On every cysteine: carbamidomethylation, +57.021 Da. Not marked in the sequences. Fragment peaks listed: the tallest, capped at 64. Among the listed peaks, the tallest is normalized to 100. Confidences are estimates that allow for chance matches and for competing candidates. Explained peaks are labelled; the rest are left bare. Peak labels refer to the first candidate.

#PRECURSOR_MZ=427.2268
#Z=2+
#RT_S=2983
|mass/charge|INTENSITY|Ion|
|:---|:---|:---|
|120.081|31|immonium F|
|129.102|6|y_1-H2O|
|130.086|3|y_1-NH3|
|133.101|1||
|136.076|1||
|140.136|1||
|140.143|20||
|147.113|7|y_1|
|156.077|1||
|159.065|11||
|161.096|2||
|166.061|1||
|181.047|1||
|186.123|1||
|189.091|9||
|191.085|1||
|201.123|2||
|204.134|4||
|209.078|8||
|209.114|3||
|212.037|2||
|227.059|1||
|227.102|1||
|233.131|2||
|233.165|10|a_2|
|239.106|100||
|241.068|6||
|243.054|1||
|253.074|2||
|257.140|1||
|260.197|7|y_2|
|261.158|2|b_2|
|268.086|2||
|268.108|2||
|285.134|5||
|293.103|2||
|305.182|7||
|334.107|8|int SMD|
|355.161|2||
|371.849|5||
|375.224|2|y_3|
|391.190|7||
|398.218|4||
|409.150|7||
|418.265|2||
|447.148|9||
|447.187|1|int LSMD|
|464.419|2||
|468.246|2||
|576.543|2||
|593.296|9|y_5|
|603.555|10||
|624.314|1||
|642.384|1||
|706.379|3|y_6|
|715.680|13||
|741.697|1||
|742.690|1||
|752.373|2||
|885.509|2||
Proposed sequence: FLSMDLK
Conf.: likely

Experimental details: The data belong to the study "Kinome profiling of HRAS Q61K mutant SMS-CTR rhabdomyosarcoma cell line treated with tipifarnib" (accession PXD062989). Sample organism: Homo sapiens. Cell lysates (1 mg protein) enriched on multiplexed kinase inhibitor beads, eluted, reduced/alkylated, trypsin digested, C18 desalted; 120-min nanoLC gradient on 25 cm EASY-Spray C18, Orbitrap Exploris 480 DDA HCD. The sample: strain: SMS-CTR; material: rhabdomyosarcoma cell line; genotype: HRAS Q61K mutant; extract: multiplexed kinase inhibitor bead enrichment. Proteolytic enzyme: trypsin. MS/MS fragmentation: HCD.